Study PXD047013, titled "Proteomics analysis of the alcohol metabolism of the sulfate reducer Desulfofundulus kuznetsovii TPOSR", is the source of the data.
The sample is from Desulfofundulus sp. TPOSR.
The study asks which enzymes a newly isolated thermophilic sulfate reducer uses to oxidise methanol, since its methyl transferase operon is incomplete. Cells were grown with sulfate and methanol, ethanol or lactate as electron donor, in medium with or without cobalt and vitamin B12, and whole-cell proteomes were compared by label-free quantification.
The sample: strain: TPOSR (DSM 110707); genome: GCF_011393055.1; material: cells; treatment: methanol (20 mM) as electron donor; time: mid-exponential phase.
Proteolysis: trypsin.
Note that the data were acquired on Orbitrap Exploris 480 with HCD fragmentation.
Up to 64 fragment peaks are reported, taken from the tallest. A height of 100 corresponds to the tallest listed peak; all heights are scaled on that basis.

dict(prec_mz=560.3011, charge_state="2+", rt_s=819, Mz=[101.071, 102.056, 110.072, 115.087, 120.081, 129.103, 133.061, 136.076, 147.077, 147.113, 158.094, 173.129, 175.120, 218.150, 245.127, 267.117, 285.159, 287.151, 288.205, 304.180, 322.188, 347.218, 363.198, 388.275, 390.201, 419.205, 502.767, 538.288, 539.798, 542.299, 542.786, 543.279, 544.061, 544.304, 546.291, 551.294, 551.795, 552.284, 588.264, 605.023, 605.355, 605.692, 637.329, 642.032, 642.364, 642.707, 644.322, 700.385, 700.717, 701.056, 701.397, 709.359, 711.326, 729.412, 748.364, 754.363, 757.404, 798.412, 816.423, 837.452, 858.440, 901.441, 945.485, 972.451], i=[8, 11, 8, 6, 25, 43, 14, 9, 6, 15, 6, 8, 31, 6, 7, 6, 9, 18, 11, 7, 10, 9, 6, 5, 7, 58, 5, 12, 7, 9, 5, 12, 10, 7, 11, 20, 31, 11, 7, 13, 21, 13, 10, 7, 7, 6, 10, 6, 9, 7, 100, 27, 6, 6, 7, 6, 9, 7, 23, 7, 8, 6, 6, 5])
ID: FRDPQLTSR
Probability: 99%
Elemental formula: C48H78N16O15
Source protein: Carbon monoxide dehydrogenase (SAMN02745219_00981, A0A1M6DNC7)
Position in protein: 4-12
Precursor neutral mass: 1118.588 Da
Stretches of unproven order: F1-R2, P4-Q5
Annotation: 101.071 imm Q, 120.081 imm F, 158.094 y1-NH3+, 175.120 y1+, 245.127 y2-NH3+, 287.151 b2-NH3+, 304.180 b2+, 363.198 y3+, 419.205 b3+, 551.294 precursor-H2O++, 551.795 precursor-NH3++, 644.322 b5+, 701.397 y6+, 729.412 a6+, 757.404 b6+, 798.412 y7-H2O+, 816.423 y7+, 858.440 b7+, 945.485 b8+